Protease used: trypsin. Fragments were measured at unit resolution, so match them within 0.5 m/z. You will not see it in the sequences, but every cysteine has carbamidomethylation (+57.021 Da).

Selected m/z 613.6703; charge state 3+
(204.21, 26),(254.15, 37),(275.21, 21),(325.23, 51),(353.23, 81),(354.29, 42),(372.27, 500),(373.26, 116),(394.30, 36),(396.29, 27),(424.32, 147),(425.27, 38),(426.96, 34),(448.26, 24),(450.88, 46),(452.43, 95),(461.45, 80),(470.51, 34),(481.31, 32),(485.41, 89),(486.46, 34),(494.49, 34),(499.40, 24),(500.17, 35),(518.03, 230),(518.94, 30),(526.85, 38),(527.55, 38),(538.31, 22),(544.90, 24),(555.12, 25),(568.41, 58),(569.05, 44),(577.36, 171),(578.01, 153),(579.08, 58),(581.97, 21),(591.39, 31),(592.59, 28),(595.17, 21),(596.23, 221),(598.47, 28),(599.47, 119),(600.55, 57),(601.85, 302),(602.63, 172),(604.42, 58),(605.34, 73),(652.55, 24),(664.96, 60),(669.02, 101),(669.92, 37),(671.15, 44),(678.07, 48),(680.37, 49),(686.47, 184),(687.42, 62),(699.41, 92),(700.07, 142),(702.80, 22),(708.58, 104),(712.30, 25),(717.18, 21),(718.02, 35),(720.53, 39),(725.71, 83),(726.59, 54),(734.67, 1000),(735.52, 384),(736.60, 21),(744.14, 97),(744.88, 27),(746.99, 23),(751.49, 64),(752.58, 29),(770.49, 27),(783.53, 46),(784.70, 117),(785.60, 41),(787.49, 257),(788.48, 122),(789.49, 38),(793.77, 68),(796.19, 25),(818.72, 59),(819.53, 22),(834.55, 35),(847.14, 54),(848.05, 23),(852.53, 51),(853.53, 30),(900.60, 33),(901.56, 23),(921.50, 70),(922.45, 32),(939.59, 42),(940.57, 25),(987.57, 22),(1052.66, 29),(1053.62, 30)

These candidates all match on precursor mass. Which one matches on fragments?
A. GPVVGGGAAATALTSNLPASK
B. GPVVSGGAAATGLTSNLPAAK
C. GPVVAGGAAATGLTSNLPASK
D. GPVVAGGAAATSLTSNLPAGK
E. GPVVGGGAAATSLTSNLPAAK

Best fit: D
Ion types: b and y; matched: 6 for A, 7 for B, 14 for C, 26 for D and 8 for E.

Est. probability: 0.99
Annotation: 204.21 y2; 254.15 b3; 275.21 y3; 353.23 b4; 372.27 y4; 373.26 y4 isotope; 424.32 b5; 425.27 b5 isotope; 481.31 b6; 485.41 y5; 486.46 y5 isotope; 518.03 b13-18^2; 538.31 b7; 544.90 y11^2; 577.36 b14^2; 591.39 b8-18; 599.47 y6; 600.55 y6 isotope; 669.02 b16-18^2; 686.47 y7; 687.42 y7 isotope; 699.41 y16-18^2; 708.58 y16^2; 725.71 b17-18^2; 734.67 b17^2; 744.14 y17^2; 751.49 b10; 752.58 b10 isotope; 784.70 y18-18^2; 787.49 y8; 788.48 y8 isotope; 852.53 b11; 853.53 b11 isotope; 900.60 y9; 901.56 y9 isotope; 939.59 b12; 940.57 b12 isotope; 987.57 y10; 1052.66 b13